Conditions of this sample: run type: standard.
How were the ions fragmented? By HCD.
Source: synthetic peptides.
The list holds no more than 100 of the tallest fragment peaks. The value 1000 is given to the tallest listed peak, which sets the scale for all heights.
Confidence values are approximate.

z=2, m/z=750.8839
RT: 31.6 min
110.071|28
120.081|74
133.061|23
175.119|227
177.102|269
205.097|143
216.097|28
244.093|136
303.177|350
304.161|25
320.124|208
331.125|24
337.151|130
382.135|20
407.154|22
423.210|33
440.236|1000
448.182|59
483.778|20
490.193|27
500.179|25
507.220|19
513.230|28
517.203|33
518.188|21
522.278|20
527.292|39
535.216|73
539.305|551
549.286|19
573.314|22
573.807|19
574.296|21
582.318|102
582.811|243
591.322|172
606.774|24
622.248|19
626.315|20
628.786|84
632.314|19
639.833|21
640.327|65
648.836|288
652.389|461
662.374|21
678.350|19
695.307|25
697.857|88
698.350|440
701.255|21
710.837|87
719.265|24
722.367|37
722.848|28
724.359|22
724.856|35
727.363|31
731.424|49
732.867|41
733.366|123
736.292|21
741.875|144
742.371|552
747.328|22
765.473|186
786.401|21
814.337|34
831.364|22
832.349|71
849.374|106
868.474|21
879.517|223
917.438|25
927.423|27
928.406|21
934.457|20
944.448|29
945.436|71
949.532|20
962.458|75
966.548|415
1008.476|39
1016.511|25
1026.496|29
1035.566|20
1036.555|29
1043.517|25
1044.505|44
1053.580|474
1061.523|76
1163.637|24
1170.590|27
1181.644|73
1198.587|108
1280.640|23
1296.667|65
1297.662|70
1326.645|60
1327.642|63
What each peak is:
y1 +R	175.119
y2 +Q	303.177
y3 +H	440.236
y4 +V	539.305
y5 +L	652.389
y6 +L	765.473
y7 +N	879.517
y8 +S	966.548
y8++	483.778
y9 +S	1053.580
y9++	527.292
y10 +Q	1181.644
y10++	591.322
y11 +D	1296.667
y11++	648.836
y12++ +F	722.367
b2 +GF	205.097
b3 +D	320.124
b4 +Q	448.182
b5 +S	535.216
b6 +S	622.248
b7 +N	736.292
b8 +L	849.374
b9 +L	962.458
b10 +V	1061.523
b11 +H	1198.587
b12 +Q	1326.645
y3-NH3	423.210
y4-NH3	522.278
y9-H2O	1035.566
y9-NH3	1036.555
y10-H2O	1163.637
y10-H2O++	582.318
y10-NH3++	582.811
y11-H2O++	639.833
y11-NH3++	640.327
b5-H2O	517.203
b5-NH3	518.188
b7-NH3	719.265
b8-H2O	831.364
b8-NH3	832.349
b9-H2O	944.448
b9-NH3	945.436
b10-H2O	1043.517
b10-NH3	1044.505
a2	177.102
a5	507.220
a9	934.457
a11	1170.590
precursor-H2O++	741.875
precursor-NH3++	742.371
internal QS	216.097
internal DQ	244.093
internal DQS	331.125
immonium H	110.071
immonium F	120.081
y11 13C	1297.662
b12 13C	1327.642
Match: GFDQSSNLLVHQR
Reliability: near certain
Modifications: none; Chemical formula: C64H101N21O21; Theoretical neutral mass: 1499.7481 Da; Order not shown by the fragments: none